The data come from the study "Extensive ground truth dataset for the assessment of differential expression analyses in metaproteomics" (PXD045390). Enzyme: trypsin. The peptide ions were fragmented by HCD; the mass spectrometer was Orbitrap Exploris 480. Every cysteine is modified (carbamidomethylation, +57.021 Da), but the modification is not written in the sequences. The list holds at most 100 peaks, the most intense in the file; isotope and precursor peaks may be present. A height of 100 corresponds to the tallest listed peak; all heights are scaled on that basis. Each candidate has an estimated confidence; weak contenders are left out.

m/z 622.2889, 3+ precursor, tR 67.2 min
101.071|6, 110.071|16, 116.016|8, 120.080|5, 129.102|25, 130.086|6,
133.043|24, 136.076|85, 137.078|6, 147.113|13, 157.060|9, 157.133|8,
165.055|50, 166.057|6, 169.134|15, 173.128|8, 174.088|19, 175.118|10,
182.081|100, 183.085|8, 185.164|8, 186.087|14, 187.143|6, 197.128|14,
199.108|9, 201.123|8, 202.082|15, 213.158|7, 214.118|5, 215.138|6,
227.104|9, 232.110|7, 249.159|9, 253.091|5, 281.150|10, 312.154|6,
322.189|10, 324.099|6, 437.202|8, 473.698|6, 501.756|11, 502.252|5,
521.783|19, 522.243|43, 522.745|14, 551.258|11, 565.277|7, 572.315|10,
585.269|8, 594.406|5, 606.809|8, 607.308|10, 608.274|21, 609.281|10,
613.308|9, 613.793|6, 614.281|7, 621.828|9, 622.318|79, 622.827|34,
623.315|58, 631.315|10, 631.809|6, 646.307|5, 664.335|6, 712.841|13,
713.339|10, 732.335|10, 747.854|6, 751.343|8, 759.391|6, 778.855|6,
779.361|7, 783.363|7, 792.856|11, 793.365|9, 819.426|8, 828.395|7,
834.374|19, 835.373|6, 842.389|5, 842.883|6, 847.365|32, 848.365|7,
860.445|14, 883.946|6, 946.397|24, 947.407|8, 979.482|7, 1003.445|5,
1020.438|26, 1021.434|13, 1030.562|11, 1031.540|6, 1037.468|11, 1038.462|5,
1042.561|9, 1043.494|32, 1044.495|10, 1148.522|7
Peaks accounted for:
* 182.081 = y1
* 136.076 = Imm-Y
* 1020.438 = b10
* 133.043 = Imm-C(cam)
* 608.274 = b6
* 834.374 = b8
* 110.071 = Imm-H
* 1021.434 = b10 iso1
* 712.841 = b13 2+
* 551.258 = b5
* 792.856 = b14 2+
* 281.150 = y2
* 322.189 = b3
* 631.315 = b12 2+
* 609.281 = b6 iso1
* 713.339 = b13 2+ iso1
* 793.365 = b14 2+ iso1
* 183.085 = y1 iso1
* 437.202 = b9-H2O 2+
* 157.133 = a2
* 565.277 = internal-KLYC
* 1148.522 = b11
* 828.395 = y6-NH3
* 137.078 = Imm-Y iso1
* 835.373 = b8 iso1
* 842.389 = b15 2+
Call: AIHDNGPEGEKLYCVY
Conf.: 99%
Not ruled out: none
PTMs: only the fixed ones
Elemental formula: C82H121N21O27S
Monoisotopic mass: 1863.8461 Da
Precursor error: -0.7 ppm
Explained intensity: 33%
Backbone bonds with an ion: 10 of 15
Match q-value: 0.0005
Residues the ladder does not order: A1-H3, D4-N5, P7-E8, G9-E10